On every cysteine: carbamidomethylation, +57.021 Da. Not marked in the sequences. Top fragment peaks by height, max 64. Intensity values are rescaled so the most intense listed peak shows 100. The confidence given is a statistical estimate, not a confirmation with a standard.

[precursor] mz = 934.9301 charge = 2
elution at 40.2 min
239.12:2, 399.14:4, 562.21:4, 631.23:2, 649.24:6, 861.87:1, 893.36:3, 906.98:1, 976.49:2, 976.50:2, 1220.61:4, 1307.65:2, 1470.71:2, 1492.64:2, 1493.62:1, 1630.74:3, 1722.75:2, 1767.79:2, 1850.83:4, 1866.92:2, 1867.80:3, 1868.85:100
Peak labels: 1868.85 is prec | 649.24 is b5 | 399.14 is b3 | 562.21 is b4 | 1220.61 is y10 | 1630.74 is y13 | 893.36 is b7 | 976.50 is y8 | 1307.65 is y11 | 1767.79 is y14 | 631.23 is b5-H2O | 239.12 is b2 | 1492.64 is b12 | 1722.75 is b14 | 1470.71 is y12 | 861.87 is b14^2
Best match: THCYSPFPTQCLMVK
ID confidence: 99%
Modifications: only the fixed ones
Precursor mass error: +2.0 ppm
Explained intensity: 91%
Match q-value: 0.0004
Observed mass: 1867.846 Da

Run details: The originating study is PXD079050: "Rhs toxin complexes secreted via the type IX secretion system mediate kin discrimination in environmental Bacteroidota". Sample: Chryseobacterium nematophagum. The sample: material: culture supernatant (secreted proteins); genotype: wild type; time: overnight culture; extract: TCA precipitation. enzyme=trypsin. MS used: timsTOF HT.